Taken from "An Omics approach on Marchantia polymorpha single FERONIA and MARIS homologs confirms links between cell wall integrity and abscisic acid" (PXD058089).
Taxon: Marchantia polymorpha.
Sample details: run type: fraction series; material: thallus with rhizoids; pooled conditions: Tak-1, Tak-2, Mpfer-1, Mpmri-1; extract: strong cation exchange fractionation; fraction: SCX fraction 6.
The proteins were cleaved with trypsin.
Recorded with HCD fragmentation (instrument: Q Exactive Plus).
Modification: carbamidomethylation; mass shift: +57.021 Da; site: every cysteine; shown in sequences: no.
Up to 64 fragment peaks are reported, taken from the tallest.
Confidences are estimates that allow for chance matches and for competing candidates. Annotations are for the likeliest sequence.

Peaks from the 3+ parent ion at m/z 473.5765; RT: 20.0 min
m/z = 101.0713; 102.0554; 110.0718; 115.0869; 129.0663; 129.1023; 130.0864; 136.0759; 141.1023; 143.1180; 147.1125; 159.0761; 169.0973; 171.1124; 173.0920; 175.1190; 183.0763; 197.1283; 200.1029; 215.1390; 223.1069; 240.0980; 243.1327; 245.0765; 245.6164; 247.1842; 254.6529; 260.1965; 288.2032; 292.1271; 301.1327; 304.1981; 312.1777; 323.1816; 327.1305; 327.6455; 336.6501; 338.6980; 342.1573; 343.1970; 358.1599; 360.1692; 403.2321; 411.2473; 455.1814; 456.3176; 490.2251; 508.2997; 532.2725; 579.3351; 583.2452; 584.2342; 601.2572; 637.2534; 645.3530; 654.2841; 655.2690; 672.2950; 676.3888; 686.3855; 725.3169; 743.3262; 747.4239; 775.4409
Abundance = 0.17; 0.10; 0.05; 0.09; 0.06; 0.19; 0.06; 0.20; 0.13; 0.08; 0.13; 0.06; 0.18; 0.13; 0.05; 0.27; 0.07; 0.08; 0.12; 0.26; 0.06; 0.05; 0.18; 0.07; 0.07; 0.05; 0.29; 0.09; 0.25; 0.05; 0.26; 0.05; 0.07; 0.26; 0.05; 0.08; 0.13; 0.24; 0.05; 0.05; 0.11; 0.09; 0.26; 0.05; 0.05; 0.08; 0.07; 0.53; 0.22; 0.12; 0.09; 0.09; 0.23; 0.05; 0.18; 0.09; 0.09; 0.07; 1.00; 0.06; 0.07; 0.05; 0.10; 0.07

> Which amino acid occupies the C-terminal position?
The residue is arginine (R).

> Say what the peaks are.
175.1190 y1 +R; 312.1777 y2 +H; 411.2473 y3 +V; 508.2997 y4 +P; 254.6529 y4^2; 579.3351 y5 +A; 676.3888 y6 +P; 338.6980 y6^2; 747.4239 y7 +A; 601.2572 b5; 672.2950 b6 +A; 743.3262 b7 +A; 327.1305 b3-H2O; 583.2452 b5-H2O; 584.2342 b5-NH3; 654.2841 b6-H2O; 655.2690 b6-NH3; 725.3169 b7-H2O; 101.0713 a1; 141.1023 AP-CO internal; 169.0973 AP internal; 197.1283 PV internal; 200.1029 QA internal; 110.0718 imm H

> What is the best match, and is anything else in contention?
  QDTQQAAPAPVHR (confident, 99%)

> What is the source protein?
Activator of Hsp90 ATPase AHSA1-like N-terminal domain-containing protein (Mp_7g04270, A0AAF6BW11), residues 16 to 28.

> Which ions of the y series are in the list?
y1, y2, y3, y4, y5, y6 and y7.

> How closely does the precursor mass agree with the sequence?
Taking 473.5760 as the calculated m/z, the error equals +1.0 ppm.

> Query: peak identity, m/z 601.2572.
The ion b5 accounts for m/z 601.2572: the first 5 residues (QDTQQ), charge 1+.